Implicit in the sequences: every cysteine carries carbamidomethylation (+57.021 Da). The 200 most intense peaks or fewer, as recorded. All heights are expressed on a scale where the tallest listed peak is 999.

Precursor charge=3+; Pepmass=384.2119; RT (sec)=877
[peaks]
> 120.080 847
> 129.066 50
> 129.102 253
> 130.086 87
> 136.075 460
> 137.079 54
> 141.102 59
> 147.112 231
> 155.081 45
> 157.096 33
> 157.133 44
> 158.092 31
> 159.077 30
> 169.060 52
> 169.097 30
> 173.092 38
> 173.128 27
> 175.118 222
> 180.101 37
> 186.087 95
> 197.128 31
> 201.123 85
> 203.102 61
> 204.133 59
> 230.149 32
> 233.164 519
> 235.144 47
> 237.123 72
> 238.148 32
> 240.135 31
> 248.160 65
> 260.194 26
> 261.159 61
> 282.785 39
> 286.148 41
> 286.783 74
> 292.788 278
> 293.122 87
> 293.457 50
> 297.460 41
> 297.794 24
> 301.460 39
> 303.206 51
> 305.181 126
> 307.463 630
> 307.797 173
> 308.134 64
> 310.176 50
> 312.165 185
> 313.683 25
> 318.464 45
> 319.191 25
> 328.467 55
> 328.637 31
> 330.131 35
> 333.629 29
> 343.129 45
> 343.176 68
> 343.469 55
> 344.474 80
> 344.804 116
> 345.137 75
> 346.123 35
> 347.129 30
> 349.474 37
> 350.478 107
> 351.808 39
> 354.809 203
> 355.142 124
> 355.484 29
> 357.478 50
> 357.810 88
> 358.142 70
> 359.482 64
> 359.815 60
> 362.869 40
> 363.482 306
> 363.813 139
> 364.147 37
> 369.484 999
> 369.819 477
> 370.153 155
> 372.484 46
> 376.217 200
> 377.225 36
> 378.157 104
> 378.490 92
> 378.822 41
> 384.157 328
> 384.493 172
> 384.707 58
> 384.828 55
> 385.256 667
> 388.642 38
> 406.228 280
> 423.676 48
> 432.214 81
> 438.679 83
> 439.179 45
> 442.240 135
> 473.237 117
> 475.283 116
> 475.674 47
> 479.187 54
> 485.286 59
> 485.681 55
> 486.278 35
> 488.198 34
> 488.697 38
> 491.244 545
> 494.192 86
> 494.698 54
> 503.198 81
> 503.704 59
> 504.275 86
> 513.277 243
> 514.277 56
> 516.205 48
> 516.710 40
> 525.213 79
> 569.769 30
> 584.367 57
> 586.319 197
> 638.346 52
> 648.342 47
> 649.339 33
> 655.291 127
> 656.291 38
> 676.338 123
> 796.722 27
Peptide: RGEVAYVGATK
Chance of being right: 0.99
Competing matches: none close
Modifications: none
Chemical formula: C50H83N15O16
Bond coverage: 8 of 10
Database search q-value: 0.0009
Peaks accounted for:
136.08	Y immonium
129.10	y1-H2O
513.28	b5
147.11	y1
376.22	y4
442.24	b4
676.34	b6
475.28	y5
130.09	y1-NH3
343.18	b3
248.16	y2
514.28	b5 isotope
137.08	Y immonium isotope
638.35	y6
648.34	a6
180.10	y4-NH3++
649.34	a6 isotope
238.15	y5++
230.15	y2-H2O
319.19	y3

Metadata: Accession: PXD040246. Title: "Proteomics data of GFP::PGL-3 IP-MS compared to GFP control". The material is from Caenorhabditis elegans. Recorded for this sample: material: embryos; treatment: heat stress (26 °C); extract: GFP-Trap immunoprecipitation. The protein sample was treated with trypsin for digestion. These are HCD spectra acquired on Orbitrap Exploris 480.